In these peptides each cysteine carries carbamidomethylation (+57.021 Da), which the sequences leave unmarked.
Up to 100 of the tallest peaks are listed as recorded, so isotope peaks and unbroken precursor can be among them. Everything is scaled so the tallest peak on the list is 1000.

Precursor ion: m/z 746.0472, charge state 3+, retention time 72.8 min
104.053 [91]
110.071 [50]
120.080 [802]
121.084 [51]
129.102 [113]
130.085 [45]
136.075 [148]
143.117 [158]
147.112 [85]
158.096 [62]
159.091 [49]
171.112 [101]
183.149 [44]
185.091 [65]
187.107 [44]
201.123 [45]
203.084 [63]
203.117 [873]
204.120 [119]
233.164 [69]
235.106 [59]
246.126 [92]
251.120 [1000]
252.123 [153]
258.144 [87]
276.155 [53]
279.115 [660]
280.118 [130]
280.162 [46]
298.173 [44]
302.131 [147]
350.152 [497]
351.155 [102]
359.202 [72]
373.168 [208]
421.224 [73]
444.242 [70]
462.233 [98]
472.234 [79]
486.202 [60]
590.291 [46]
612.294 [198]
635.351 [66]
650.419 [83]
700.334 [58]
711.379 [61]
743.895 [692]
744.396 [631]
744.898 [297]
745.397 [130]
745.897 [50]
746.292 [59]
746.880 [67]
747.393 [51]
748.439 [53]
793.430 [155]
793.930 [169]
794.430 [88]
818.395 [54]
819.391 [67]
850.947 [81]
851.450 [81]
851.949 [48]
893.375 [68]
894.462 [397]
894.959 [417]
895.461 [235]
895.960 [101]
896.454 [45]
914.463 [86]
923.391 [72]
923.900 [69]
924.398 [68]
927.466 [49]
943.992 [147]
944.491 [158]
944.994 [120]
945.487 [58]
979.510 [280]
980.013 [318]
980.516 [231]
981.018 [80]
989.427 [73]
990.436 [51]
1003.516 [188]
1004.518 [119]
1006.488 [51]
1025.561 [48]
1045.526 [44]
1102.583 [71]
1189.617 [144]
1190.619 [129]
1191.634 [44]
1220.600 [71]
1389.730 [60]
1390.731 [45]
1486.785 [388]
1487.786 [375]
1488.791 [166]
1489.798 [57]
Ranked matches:
#1 FMAVSDVPSLSVGKEVQWEK	near certain, 99%
Mods: none | Calculated mass: 2235.1246 Da | Explained intensity: 76%
Labelled peaks:
y1: 147.112
y2: 276.155
y3: 462.233
y4: 590.291
y6: 818.395
y8: 1003.516
y9: 1102.583
y10: 1189.617
y12: 1389.730
y13: 1486.785
y13++: 743.895
y14++: 793.430
y15++: 850.947
y16++: 894.462
y17++: 943.992
y18++: 979.510
b2: 279.115
b3: 350.152
y1-H2O: 129.102
y1-NH3: 130.085
y2-H2O: 258.144
a2: 251.120
internal AV-CO: 143.117
internal AV: 171.112
internal PS: 185.091
internal VS: 187.107
internal SL: 201.123
internal MA: 203.084
internal PSL-H2O: 280.162
internal PSL: 298.173
internal VSD: 302.131
internal AVSD: 373.168
Imm-M: 104.053
Imm-F: 120.080
Imm-W: 159.091
Imm-F iso1: 121.084
a2 iso1: 252.123
b2 iso1: 280.118
b3 iso1: 351.155
y13++ iso1: 744.396
y13++ iso2: 744.898
y13++ iso3: 745.397
y14++ iso1: 793.930
y14++ iso2: 794.430
y15++ iso1: 851.450
y15++ iso2: 851.949
y16++ iso1: 894.959
y16++ iso2: 895.461
y16++ iso3: 895.960
y17++ iso1: 944.491
y17++ iso2: 944.994
y18++ iso1: 980.013
y18++ iso2: 980.516
y18++ iso3: 981.018
y8 iso1: 1004.518
y10 iso1: 1190.619
y12 iso1: 1390.731
y13 iso1: 1487.786
y13 iso2: 1488.791
y13 iso3: 1489.798

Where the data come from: The material is from Homo sapiens. Sample conditions: extract: whole proteome; method: triplex SILAC (light/medium/heavy), basic reversed-phase fractionation, Q Exactive; silac mix: light lenalidomide 1 uM, medium lenalidomide 10 uM, heavy DMSO; fraction: 17. The digestion used trypsin. Fragment ions were generated by HCD.